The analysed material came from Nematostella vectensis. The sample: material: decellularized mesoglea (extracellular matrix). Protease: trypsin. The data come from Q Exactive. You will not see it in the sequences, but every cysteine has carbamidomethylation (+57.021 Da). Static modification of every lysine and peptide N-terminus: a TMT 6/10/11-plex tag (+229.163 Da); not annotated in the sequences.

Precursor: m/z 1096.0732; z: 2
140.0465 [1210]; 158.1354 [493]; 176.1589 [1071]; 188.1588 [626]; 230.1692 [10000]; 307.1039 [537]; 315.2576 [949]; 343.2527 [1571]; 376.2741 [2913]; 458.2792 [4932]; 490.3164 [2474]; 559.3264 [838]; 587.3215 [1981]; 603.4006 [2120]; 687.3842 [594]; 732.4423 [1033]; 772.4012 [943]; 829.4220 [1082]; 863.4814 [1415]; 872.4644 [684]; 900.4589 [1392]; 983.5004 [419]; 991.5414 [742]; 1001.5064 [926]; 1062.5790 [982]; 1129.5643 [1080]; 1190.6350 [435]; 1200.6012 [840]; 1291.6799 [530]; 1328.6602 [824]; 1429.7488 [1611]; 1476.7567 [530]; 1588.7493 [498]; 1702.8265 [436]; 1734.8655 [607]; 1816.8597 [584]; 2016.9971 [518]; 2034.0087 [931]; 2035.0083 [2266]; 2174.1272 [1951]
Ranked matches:
#1 LDEQGGATQAQMELNK (0.99)
Calculated mass: 2190.1356 Da
Precursor mass error: -1.7 ppm
Bond coverage: 15 of 15
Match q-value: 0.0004
Protein match: Myosin motor domain-containing protein (NEMVEDRAFT_v1g60683, A7RUF8)
Residues: 432-447
Taxon: Nematostella vectensis
Observed mass: 2190.132 Da
Residues whose order the peaks leave open: none
Assignments: y1 at 376.2741, y2 at 490.3164, y3 at 603.4006, y4 at 732.4423, y5 at 863.4814, y6 at 991.5414, y7 at 1062.5790, y8 at 1190.6350, y9 at 1291.6799, y12 at 1476.7567, b1 at 343.2527, b2 at 458.2792, b3 at 587.3215, b5 at 772.4012, b6 at 829.4220, b7 at 900.4589, b8 at 1001.5064, b9 at 1129.5643, b10 at 1200.6012, b11 at 1328.6602, b13 at 1588.7493, b8-18 at 983.5004, a1 at 315.2576, a3 at 559.3264, a7 at 872.4644, intact tag at 230.1692